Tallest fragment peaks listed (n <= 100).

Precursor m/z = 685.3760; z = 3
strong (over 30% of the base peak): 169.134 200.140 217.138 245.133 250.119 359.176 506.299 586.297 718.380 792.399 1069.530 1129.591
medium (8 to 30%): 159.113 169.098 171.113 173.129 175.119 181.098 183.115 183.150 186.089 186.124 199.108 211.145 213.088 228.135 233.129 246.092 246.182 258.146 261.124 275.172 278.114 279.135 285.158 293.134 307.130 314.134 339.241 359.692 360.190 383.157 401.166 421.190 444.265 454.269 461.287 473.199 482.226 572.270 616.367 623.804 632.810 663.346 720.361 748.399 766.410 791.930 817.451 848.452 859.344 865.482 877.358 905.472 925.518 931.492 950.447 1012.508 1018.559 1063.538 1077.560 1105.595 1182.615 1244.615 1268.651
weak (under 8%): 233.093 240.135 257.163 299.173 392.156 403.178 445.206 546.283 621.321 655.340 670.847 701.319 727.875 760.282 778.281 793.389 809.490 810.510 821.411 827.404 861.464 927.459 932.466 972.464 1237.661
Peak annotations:
217.138 a2
245.133 b2
246.182 y2
314.134 internal-DPT
339.241 internal-PLK
359.176 b3
359.692 y6(2+)
360.190 internal-PYV
454.269 internal-PLKD
506.299 y4
572.270 internal-PDPYV
621.321 y5
718.380 y6
791.930 y14(2+)
817.451 y7
925.518 b8
931.492 y8
1129.591 y10
1237.661 b11
1244.615 y11
Putative IDs:
  IMNIPLKDPTNVPDPYVK, probability 90%
Calculated mass: 2053.0918 Da; Mass error: +7.0 ppm; Matched intensity: 33%; Cleavages seen: 11 of 17; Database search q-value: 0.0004; Order not fixed by the main ion series: I1-M2, P5-K7, P9-T10, P15-Y16, V17-K18

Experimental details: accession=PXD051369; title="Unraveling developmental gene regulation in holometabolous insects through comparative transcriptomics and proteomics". Organism of origin: Bombyx mori. Recorded for this sample: material: whole animal; time: pupa, day 3 post-pupation; stage: pupa. The protease used was trypsin. Fragment spectra were generated by HCD and measured on Orbitrap Exploris 480.